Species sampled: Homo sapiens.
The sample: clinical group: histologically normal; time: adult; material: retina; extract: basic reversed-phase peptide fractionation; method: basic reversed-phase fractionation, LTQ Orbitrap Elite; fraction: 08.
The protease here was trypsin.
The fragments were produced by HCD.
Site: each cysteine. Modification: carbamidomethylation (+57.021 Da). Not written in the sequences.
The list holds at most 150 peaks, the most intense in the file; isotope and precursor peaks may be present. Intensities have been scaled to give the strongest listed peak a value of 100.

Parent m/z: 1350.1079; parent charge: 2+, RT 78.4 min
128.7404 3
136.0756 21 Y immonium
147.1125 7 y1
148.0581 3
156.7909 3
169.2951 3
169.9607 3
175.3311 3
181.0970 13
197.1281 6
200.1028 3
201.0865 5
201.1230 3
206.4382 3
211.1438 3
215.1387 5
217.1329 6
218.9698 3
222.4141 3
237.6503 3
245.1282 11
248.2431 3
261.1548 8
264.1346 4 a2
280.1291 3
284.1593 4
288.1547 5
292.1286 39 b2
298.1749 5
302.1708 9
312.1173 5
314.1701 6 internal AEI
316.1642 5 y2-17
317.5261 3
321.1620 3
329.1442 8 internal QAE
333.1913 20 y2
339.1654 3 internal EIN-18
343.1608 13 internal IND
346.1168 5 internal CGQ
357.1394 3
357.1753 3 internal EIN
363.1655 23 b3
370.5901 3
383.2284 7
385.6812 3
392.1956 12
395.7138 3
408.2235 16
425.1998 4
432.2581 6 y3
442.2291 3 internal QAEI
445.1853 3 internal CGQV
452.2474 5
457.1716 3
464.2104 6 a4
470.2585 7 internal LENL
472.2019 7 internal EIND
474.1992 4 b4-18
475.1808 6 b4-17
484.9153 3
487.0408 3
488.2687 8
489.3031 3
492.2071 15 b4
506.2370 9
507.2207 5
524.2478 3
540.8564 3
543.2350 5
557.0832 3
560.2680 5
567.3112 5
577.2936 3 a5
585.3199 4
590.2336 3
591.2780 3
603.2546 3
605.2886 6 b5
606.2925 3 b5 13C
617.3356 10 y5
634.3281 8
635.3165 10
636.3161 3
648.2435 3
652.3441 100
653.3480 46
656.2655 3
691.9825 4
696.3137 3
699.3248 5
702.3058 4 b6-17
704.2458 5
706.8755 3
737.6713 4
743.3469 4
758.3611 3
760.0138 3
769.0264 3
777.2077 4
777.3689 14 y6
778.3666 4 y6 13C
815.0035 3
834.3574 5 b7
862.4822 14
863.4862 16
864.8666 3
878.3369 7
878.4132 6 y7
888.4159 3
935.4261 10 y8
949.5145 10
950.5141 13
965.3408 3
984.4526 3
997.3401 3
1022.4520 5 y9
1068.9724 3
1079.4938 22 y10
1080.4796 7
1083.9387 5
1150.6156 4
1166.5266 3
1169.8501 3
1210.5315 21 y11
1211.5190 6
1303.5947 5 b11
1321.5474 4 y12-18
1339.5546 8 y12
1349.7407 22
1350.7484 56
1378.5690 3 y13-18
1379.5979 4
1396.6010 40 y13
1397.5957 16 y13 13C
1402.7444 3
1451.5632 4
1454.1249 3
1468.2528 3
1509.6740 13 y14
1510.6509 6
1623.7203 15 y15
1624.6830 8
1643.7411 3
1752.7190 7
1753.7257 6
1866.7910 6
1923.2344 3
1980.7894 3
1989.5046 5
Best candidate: YQAEINDLENLGEMGSGTCGQVWK (prob. 99%)
Molecular formula: C114H175N31O41S2 | Precursor mass error: +0.3 ppm | Bonds covered: 19 of 23 | Protein's organism: Homo sapiens